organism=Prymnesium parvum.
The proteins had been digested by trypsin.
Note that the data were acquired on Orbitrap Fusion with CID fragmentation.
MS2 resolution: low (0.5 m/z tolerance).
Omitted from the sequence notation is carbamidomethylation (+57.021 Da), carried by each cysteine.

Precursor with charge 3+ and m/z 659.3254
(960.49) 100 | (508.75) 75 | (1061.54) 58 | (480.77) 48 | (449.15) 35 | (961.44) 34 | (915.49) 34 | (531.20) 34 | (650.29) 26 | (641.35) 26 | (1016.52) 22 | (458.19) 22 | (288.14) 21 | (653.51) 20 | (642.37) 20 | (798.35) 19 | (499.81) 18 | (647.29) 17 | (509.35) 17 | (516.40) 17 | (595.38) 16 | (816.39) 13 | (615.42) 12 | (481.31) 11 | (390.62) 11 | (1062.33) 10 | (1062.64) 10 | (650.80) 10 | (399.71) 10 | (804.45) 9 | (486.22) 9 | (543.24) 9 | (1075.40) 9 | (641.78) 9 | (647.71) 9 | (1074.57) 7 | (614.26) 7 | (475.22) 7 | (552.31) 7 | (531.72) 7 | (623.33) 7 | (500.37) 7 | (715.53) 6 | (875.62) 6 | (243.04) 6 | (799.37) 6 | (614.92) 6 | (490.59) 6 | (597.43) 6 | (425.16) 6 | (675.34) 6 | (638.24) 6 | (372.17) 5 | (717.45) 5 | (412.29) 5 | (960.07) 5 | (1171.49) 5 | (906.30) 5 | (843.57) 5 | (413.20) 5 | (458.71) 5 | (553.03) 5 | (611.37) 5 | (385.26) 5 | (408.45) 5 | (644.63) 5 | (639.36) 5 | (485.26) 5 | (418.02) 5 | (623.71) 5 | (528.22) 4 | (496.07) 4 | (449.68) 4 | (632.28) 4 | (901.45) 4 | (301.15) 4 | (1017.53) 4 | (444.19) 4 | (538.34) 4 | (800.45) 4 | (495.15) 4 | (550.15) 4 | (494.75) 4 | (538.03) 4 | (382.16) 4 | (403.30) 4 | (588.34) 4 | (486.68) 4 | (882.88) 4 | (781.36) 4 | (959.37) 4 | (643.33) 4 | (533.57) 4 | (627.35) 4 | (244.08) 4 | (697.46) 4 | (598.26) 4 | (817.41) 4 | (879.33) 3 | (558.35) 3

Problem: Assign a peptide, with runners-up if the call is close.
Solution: DGKEIATTVTPDEELTEK
P(correct): 99%

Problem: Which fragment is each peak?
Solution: b3 at 301.15, b9-H2O++ at 449.15, b9++ at 458.19, y8++ at 480.77, b10-H2O++ at 499.81, b10++ at 508.75, y9++ at 531.20, b5 at 543.24, b6 at 614.26, precursor-H2O+++ at 653.51, y13++ at 717.45, b8-H2O at 798.35, b8 at 816.39, b8 isotope at 817.41, b9 or b17++ at 915.49, y8 at 960.49, y8 isotope at 961.44, b10 at 1016.52, b10 isotope at 1017.53, y9 at 1061.54

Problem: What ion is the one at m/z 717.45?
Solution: mz=717.45; ion=y13++; description=the last 13 residues (ATTVTPDEELTEK), charge 2+

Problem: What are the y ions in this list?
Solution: y8, y9 and y13.